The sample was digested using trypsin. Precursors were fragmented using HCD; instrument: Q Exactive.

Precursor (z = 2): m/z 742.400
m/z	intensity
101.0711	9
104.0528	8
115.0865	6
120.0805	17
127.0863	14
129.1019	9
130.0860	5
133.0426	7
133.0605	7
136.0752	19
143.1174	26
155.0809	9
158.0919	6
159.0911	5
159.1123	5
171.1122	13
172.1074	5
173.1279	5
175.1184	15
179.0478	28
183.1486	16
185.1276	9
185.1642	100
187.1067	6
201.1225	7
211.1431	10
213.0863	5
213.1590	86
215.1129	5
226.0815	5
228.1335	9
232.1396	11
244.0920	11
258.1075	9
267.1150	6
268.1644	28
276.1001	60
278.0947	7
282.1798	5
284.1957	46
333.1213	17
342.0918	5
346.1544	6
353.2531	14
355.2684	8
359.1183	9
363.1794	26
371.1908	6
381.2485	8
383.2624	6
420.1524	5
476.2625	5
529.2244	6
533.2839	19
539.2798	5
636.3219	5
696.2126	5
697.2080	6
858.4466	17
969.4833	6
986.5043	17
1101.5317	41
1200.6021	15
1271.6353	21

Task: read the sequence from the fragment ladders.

Precursor m/z 742.400 at 2+ works out to 1482.785 Da neutral mass.

y series, C-terminal residue first, counted from water plus a proton (19.018):
y1 175.1184: +156.1006 = R
y2 232.1396: +57.0212 = G
y3 363.1794: +131.0398 = M
y4 476.2625: +113.0831 = L/I
y5 533.2839: +57.0214 = G
y 858.4466: +325.1627 = an unassigned stretch
y 986.5043: +128.0577 = Q
y 1101.5317: +115.0274 = D
y 1200.6021: +99.0704 = V
y 1271.6353: +71.0332 = A
Step from the final y ion to the whole peptide (MH+): 212.16 = a gap that fits L/I + V (order open)

b series from the N-terminal end, starting value H+ (1.007):
b2 213.1590: +212.1517 = a gap that fits L/I + V (order open)
b3 284.1957: +71.0367 = A
b4 383.2624: +99.0667 = V

These steps get as far as <gap 212.1517>AVDQ<gap 325.1627>GLMGR, leaving the gaps open. Mass does not tell L from I, so L stands for either.

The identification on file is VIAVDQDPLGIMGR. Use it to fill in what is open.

VI weighs 212.152, for the gap of 212.1517.
DPL weighs 325.164, for the gap of 325.1627.
Whole peptide: calculated 1482.786 Da, measured 1482.785.

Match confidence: 0.99
Assigned peaks:
101.0711 immonium Q
104.0528 immonium M
143.1174 int. AV-CO
158.0919 y1-NH3
171.1122 int. AV
175.1184 y1
183.1486 int. PL-CO
185.1276 int. IA
185.1642 a2
211.1431 int. PL
213.0863 int. DP
213.1590 b2
215.1129 y2-NH3
232.1396 y2
244.0920 int. DQ
268.1644 int. PLG
284.1957 b3
346.1544 y3-NH3
355.2684 a4
359.1183 int. DQD
363.1794 y3
381.2485 int. PLGI
383.2624 b4
476.2625 y4
533.2839 y5
636.3219 y12++
858.4466 y8
969.4833 y9-NH3
986.5043 y9
1101.5317 y10
1200.6021 y11
1271.6353 y12